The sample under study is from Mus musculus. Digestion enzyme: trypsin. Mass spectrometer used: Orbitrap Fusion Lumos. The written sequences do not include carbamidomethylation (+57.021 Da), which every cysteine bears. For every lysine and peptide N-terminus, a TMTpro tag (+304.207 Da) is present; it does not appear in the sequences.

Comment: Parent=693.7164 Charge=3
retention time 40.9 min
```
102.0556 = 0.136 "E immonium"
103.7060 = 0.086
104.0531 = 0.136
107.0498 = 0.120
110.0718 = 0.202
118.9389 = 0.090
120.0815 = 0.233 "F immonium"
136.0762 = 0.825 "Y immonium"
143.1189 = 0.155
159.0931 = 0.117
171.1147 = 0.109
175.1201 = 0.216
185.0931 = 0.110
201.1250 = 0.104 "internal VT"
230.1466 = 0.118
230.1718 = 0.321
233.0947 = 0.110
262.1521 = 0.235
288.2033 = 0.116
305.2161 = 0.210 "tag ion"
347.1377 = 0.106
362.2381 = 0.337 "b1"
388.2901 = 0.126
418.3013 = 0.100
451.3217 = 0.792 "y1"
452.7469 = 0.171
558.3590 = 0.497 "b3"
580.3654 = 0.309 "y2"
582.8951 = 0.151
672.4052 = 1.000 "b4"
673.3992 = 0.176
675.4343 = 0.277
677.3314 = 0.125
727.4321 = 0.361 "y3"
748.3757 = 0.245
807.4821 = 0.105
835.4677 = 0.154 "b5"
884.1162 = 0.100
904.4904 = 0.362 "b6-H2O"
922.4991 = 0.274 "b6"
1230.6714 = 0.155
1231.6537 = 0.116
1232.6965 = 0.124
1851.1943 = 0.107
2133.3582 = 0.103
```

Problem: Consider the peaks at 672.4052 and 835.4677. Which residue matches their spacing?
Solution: The spacing comes out at 163.0625. That corresponds to tyrosine (Y), residue mass 163.0633.

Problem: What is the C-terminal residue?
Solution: The residue is lysine (K).

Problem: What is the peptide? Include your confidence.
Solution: {"GPVNYSVTTEFEK": "99%"}

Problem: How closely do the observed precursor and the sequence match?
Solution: Theory gives m/z 693.7133; the error is then +4.4 ppm.